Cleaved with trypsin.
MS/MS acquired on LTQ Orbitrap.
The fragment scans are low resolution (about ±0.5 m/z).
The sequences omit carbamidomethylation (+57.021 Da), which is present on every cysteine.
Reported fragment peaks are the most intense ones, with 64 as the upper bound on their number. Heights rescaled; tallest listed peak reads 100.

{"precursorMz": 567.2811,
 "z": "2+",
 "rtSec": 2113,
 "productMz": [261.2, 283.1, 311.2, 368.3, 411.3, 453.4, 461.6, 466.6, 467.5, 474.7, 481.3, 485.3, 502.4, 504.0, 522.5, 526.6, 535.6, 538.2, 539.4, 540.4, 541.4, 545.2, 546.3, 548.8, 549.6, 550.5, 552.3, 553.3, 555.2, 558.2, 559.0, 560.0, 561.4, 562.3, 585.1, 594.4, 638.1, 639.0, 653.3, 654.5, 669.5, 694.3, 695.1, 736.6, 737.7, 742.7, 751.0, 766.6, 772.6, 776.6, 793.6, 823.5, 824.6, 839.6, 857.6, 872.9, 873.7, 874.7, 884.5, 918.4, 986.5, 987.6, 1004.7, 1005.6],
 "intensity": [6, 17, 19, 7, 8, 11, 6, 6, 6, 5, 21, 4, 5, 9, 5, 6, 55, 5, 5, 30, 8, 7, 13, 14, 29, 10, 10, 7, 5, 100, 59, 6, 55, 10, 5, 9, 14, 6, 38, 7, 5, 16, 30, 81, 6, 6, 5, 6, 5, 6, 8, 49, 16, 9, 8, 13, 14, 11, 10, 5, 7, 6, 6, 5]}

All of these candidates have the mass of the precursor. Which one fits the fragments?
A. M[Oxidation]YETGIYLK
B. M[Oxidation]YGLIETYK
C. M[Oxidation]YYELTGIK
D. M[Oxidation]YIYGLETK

Result: B, M[Oxidation]YGLIETYK. Matches (b and y ions) = 7 for A, 11 for B, 5 for C and 4 for D.

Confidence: very strong
Annotation:
a2: 283.1
b2: 311.2
b3: 368.3
y3: 411.3
b4: 481.3
y4: 540.4
y4 isotope: 541.4
precursor-H2O++: 558.2
b5: 594.4
y5: 653.3
y5 isotope: 654.5
y6: 766.6
y7: 823.5
y8: 986.5